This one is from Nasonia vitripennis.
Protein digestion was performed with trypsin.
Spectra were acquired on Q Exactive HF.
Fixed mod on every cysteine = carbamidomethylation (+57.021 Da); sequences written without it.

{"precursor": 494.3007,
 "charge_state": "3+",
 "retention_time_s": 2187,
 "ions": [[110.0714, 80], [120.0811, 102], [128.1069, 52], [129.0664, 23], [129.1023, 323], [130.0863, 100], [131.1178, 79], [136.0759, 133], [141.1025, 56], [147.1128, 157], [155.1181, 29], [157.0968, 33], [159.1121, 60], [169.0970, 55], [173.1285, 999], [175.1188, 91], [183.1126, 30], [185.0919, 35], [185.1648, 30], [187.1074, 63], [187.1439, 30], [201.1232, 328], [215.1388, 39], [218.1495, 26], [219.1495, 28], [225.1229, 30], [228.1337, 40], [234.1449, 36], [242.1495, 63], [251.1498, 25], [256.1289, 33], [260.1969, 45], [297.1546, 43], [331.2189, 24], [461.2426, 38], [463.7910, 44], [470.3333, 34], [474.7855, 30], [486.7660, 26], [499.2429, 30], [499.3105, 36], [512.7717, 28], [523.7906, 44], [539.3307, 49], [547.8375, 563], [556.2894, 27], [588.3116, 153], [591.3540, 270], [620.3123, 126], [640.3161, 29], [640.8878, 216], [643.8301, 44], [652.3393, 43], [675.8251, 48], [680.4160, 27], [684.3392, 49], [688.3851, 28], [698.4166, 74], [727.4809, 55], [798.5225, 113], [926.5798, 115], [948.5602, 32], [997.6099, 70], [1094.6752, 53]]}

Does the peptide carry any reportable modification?
The answer is no.

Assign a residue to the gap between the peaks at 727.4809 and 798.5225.
The separation is 71.0416, consistent with alanine (A) at residue mass 71.0371.

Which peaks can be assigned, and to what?
147.1128,y1 +K
260.1969,y2 +I
187.1439,y3^2 +I
470.3333,y4 +P
727.4809,y6 +TR
798.5225,y7 +A
926.5798,y8 +Q
463.7910,y8^2
997.6099,y9 +A
499.3105,y9^2
1094.6752,y10 +P
547.8375,y10^2
591.3540,y11^2 +S
640.8878,y12^2 +V
201.1232,b2 +TV
129.1023,y1-H2O
130.0863,y1-NH3
183.1126,b2-H2O
173.1285,a2
141.1025,internal PA-CO
157.0968,internal SP-CO
159.1121,internal VS-CO
169.0970,internal PA
185.0919,internal SP
187.1074,internal VS
256.1289,internal SPA
297.1546,internal PAQ

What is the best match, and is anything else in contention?
TVVSPAQATRPIIK
Assignment confidence: very high
Alternatives: n/a

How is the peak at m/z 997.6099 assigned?
Assignment for m/z 997.6099: y9, i.e. the last 9 residues (AQATRPIIK), charge 1+.

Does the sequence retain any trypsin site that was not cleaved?
Count: 0.